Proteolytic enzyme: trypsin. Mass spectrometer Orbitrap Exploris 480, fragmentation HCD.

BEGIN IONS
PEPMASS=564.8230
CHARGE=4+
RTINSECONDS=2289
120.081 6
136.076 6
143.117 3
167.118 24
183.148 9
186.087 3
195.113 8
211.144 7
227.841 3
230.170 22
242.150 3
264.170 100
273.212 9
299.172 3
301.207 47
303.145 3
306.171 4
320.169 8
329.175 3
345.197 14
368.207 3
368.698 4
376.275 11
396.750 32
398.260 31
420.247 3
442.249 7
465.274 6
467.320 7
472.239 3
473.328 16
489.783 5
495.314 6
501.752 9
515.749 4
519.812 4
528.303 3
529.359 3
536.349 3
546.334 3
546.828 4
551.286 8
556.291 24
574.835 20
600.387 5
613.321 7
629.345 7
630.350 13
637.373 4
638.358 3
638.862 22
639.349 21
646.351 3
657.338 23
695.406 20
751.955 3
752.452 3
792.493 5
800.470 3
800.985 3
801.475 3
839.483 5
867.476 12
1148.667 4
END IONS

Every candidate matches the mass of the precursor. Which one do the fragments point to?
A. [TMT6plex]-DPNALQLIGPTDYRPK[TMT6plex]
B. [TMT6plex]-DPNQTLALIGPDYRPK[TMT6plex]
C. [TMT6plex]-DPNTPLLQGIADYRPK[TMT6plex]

The answer is C, [TMT6plex]-DPNTPLLQGIADYRPK[TMT6plex]. Matching the b and y ions to the spectrum gives 8 for A, 7 for B and 16 for C.

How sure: 99%
Assigned peaks: 136.076 imm. Y | 230.170 tag ion | 242.150 internal-GIA | 299.172 internal-LQG | 345.197 b1 | 376.275 y1 | 396.750 y4^2 | 442.249 b2 | 473.328 y2 | 489.783 y6^2 | 528.303 a3 | 556.291 b3 | 574.835 y8^2 | 629.345 a4 | 630.350 y9-NH3^2 | 638.862 y9^2 | 657.338 b4 | 695.406 y10^2 | 751.955 y11^2 | 752.452 y11^2+i | 792.493 y4 | 800.470 y12^2 | 839.483 a6 | 867.476 b6 | 1148.667 y8